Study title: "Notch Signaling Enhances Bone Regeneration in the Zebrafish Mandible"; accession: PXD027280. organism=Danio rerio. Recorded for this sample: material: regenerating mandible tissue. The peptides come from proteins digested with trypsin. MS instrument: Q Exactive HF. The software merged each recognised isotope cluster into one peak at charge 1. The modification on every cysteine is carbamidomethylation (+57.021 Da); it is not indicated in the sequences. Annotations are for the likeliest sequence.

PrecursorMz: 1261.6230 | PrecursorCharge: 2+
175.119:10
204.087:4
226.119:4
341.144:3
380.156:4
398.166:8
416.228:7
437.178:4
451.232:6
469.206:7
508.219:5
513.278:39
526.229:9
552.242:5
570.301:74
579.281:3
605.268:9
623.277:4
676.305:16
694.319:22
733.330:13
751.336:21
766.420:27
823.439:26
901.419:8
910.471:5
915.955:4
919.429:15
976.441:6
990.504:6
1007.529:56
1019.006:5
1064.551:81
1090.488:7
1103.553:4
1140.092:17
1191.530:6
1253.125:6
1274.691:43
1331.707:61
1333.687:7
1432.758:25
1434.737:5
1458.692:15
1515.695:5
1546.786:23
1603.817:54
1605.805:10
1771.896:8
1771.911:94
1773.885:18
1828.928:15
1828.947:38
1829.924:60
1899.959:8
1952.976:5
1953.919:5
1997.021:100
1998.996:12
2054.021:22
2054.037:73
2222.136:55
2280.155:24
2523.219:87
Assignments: {"175.119": "y1 +R", "416.228": "y4 +P[Oxidation]GA", "513.278": "y5 +P", "570.301": "y6 +G", "766.420": "y8 +PV", "823.439": "y9 +G", "910.471": "y10 +S", "1007.529": "y11 +P", "1064.551": "y12 +G", "1274.691": "y14 +PL", "1331.707": "y15 +G", "1432.758": "y16 +T", "1546.786": "y17 +N", "1603.817": "y18 +G", "1771.911": "y20 +PA", "1828.928": "y21 +G", "1899.959": "y22 +A", "1997.021": "y23 +P", "2054.037": "y24 +G", "2222.136": "y26 +PA", "1140.092": "y27(2+) +G", "398.166": "b5", "469.206": "b6 +A", "526.229": "b7 +G", "623.277": "b8 +P", "694.319": "b9 +A", "751.336": "b10 +G", "919.429": "b12 +PA", "976.441": "b13 +G", "1090.488": "b14 +N", "1191.530": "b15 +T", "1458.692": "b18 +GPL", "1515.695": "b19 +G", "1952.976": "b24", "990.504": "y11-NH3", "1019.006": "y24-NH3(2+)", "380.156": "b5-H2O", "508.219": "b7-H2O", "605.268": "b8-H2O", "676.305": "b9-H2O", "733.330": "b10-H2O", "901.419": "b12-H2O", "1253.125": "precursor-NH3(2+)", "226.119": "int(AGP)", "341.144": "int(DAGP)", "451.232": "int(PAGPAG)"}
Call: GDAGPAGPAGPAGNTGPLGPSGPVGPP[Oxidation]GAR (prob. 70%); or something else (prob. 30%)
Neutral mass: 2521.231 Da